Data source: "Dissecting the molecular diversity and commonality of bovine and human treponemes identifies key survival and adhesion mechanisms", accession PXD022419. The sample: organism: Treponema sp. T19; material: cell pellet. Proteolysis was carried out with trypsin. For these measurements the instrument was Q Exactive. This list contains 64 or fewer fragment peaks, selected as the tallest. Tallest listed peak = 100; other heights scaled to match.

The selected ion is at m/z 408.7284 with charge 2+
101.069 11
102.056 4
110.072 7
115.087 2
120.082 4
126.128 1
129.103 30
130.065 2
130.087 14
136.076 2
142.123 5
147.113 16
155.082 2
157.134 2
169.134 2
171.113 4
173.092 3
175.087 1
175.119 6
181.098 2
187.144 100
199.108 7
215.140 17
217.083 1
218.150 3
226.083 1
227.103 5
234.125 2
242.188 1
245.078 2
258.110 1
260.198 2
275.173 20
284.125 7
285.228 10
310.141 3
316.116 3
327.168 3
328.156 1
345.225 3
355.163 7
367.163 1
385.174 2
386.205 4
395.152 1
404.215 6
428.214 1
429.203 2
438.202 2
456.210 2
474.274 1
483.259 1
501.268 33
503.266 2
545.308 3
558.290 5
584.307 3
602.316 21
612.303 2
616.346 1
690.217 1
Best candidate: TLTPEGAK 0.99
Modified residues: none; Formula: C35H61N9O13; Monoisotopic mass: 815.4389 Da; Precursor error: +4.1 ppm; Matched intensity: 74%; Bonds covered: 6 of 7; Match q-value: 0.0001; Precursor neutral mass: 815.442 Da
Fragment assignments: 187.144 a2+; 501.268 y5+; 129.103 y1-H2O+; 602.316 y6+; 275.173 y3+; 215.140 b2+; 147.113 y1+; 130.087 y1-NH3+; 284.125 int PEG; 355.163 int PEGA; 199.108 int TP; 404.215 y4+; 227.103 int PE; 171.113 int TP-CO; 386.205 y4-H2O+; 102.056 imm(E); 584.307 y6-H2O+; 218.150 y2+; 181.098 int TP-H2O; 385.174 int TPEG; 483.259 y5-H2O+; 258.110 int EGA